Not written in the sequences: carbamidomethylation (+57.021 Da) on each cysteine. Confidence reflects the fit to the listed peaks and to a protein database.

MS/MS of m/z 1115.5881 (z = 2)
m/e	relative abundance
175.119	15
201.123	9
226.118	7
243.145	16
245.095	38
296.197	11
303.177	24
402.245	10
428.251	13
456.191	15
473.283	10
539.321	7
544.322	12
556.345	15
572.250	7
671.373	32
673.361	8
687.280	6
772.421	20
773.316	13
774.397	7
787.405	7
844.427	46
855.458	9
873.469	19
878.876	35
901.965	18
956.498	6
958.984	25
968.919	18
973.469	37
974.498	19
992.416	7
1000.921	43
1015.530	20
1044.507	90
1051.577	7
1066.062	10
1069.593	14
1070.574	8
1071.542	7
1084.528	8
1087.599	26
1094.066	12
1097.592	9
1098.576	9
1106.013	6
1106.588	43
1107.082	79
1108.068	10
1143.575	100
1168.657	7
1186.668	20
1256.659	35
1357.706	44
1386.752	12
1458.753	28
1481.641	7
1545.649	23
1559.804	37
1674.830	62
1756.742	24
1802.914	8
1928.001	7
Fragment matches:
175.12  y1 +R
303.18  y3 +GA
402.25  y4 +V
473.28  y5 +A
544.32  y6 +A
673.36  y7 +E
787.41  y8 +N
844.43  y9 +G
973.47  y10 +E
1044.51  y11 +A
1143.58  y12 +V
1256.66  y13 +I
1357.71  y14 +T
1458.75  y15 +T
1559.80  y16 +T
1674.83  y17 +D
1802.91  y18 +K
901.97  y18++
958.98  y19++ +N
1015.53  y20++ +I
1066.06  y21++ +T
201.12  b2 +VT
428.25  b4 +IN
556.35  b5 +K
671.37  b6 +D
772.42  b7 +T
873.47  b8 +T
1087.60  b10 +TI
1186.67  b11 +V
1386.75  b13 +AE
1928.00  b19
296.20  b3-H2O
539.32  b5-NH3
855.46  b8-H2O
956.50  b9-H2O
1069.59  b10-H2O
1070.57  b10-NH3
1168.66  b11-H2O
1106.59  precursor-H2O++
1107.08  precursor-NH3++
243.15  NK internal
Top hit: VTINKDTTTIVAEGNEAAVGAR (99%)
Modified residues: none | Formula: C93H160N28O35 | Monoisotopic mass: 2229.1601 Da | Precursor error: +0.7 ppm | Intensity explained: 75% | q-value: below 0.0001 | Measured neutral mass: 2229.162 Da

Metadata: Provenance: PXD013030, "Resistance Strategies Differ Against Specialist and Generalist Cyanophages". The sample: organism: Synechococcus; treatment: cyanophage infection. The proteins underwent trypsin digestion. The mass spectrometer used was Q Exactive, with HCD as the fragmentation method.